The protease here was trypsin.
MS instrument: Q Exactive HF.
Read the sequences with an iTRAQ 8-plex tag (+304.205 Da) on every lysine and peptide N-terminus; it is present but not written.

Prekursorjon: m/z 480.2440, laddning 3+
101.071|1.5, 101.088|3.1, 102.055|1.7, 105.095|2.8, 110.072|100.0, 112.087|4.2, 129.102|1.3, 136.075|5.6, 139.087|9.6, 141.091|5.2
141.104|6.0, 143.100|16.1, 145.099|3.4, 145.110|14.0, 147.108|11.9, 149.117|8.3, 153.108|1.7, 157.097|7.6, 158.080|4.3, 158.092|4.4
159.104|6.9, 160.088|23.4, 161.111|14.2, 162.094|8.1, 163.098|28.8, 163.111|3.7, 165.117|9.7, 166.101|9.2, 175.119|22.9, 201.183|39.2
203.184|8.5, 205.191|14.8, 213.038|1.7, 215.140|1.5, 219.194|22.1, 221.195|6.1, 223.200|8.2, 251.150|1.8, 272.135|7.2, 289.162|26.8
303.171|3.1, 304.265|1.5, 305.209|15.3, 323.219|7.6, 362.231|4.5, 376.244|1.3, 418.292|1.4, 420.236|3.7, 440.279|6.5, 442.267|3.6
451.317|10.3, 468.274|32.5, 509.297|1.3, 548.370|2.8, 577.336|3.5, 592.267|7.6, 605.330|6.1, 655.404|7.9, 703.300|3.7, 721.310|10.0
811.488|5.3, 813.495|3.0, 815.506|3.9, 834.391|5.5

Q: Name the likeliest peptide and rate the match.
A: YHLETSDNR
Estimated confidence: 0.99
Also possible: nothing close

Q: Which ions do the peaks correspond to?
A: {"immonium E": 102.055, "immonium H": 110.072, "immonium R-NH3": 112.087, "immonium Y": 136.075, "y1-NH3": 158.092, "y1": 175.119, "y2-NH3": 272.135, "y2": 289.162, "b2++": 303.171, "cleaved tag": 305.209, "a1": 440.279, "b1": 468.274, "a2": 577.336, "y5": 592.267, "b2": 605.330, "y6-H2O": 703.300, "y6": 721.310, "y7": 834.391}

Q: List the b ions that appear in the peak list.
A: b1 and b2.

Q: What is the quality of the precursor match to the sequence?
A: Against the calculated m/z of 480.2458, the error is -3.7 ppm.

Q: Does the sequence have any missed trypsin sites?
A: No missed sites.